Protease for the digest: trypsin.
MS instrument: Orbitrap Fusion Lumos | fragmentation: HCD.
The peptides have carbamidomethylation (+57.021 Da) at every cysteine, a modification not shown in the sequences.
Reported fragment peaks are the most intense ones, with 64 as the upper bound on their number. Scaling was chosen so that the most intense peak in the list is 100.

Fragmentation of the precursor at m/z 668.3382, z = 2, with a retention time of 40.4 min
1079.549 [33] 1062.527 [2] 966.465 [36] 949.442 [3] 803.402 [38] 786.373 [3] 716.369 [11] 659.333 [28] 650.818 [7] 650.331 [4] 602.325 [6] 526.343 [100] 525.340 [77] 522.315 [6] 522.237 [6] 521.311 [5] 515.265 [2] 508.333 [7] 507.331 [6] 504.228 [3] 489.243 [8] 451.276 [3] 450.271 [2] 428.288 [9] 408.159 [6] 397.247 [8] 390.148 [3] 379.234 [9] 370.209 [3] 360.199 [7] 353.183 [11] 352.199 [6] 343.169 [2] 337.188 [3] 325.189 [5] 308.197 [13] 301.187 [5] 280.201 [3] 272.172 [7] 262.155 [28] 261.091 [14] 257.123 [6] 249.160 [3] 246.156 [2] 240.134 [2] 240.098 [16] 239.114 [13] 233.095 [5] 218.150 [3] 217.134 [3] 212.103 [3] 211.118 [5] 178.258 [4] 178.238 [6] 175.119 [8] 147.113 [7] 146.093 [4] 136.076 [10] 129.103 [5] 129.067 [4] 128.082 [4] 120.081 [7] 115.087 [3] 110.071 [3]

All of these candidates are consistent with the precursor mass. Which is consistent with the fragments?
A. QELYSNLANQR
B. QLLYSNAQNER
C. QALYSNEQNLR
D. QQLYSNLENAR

D, sequence QQLYSNLENAR.

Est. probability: 99%
Peak assignments: 803.402: y7+; 966.465: y8+; 1079.549: y9+; 659.333: p-H2O++; 240.098: b2-NH3+; 239.114: b2-H2O+; 353.183: b3-NH3+; 716.369: y6+; 136.076: imm Y; 175.119: y1+; 489.243: y4+; 360.199: y3+; 257.123: b2+; 352.199: b3-H2O+; 602.325: y5+; 786.373: y7-NH3+; 370.209: b3+; 949.442: y8-NH3+; 343.169: y3-NH3+; 1062.527: y9-NH3+; 246.156: y2+; 515.265: b4-H2O+